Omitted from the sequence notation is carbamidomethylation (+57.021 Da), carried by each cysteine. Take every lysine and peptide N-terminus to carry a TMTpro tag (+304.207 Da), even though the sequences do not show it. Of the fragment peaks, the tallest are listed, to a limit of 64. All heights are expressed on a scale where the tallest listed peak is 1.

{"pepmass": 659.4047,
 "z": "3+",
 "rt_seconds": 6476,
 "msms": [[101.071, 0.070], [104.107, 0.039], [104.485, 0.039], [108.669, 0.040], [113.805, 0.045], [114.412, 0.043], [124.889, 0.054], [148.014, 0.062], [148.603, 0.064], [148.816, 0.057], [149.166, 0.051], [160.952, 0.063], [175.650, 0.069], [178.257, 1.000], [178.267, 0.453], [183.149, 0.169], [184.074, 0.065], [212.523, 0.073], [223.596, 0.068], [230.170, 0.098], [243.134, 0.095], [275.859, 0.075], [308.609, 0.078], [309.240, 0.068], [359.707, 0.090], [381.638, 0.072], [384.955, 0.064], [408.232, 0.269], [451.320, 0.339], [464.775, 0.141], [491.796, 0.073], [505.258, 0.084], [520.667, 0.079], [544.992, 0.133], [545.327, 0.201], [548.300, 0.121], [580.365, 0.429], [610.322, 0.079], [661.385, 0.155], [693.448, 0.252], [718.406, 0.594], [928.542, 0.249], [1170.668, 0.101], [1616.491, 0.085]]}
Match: ENIGPILELIEK
P(correct): 0.99
Theoretical neutral mass: 1975.1851 Da
Explained intensity: 34%
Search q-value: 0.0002
Organism: Mus musculus
Assigned peaks:
451.320,y1
548.300,b2
580.365,y2
661.385,b3
693.448,y3
718.406,b4
928.542,b6
1170.668,b8

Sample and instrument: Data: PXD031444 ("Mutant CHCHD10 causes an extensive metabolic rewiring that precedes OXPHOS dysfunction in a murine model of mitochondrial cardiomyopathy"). Sample origin: Mus musculus. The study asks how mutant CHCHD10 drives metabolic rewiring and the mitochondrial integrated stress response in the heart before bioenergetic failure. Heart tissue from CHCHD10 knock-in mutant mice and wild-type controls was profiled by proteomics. Experimental condition: material: heart. Protein digestion was performed with trypsin. Mass spectrometer: Orbitrap Fusion Lumos. Fragmentation method: HCD.